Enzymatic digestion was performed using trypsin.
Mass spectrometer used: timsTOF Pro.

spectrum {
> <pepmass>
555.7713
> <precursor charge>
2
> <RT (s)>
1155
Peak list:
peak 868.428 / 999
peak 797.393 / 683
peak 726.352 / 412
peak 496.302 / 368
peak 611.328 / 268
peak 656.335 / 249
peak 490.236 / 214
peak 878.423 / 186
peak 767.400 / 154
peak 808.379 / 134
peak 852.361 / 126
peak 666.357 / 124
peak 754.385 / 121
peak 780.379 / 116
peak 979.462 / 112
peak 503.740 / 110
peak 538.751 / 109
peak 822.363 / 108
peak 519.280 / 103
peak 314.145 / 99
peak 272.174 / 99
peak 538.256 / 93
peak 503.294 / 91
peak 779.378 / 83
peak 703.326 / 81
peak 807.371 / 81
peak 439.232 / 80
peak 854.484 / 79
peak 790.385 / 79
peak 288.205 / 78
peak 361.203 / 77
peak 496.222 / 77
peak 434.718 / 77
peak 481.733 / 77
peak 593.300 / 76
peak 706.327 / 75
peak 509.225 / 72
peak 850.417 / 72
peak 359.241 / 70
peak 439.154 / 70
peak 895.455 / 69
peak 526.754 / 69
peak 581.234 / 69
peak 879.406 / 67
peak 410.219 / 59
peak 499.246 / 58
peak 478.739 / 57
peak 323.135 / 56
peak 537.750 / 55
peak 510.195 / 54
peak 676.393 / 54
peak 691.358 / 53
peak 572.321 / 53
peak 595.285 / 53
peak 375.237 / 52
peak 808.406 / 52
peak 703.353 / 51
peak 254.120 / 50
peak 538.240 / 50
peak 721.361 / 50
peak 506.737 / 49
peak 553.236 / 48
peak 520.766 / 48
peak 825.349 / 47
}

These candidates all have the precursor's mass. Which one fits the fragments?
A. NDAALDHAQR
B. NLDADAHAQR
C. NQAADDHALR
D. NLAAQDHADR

It is C, NQAADDHALR. Matched b and y ions stand at 0 for A, 0 for B, 9 for C and 0 for D.

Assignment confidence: 0.99
Annotation: 288.21 is y2 | 314.15 is b3 | 359.24 is y3 | 434.72 is y8^2+ | 439.15 is internal ADDH | 490.24 is y9-NH3^2+ | 496.30 is y4 | 611.33 is y5 | 726.35 is y6 | 779.38 is y7-H2O | 797.39 is y7 | 850.42 is y8-H2O | 868.43 is y8 | 979.46 is y9-NH3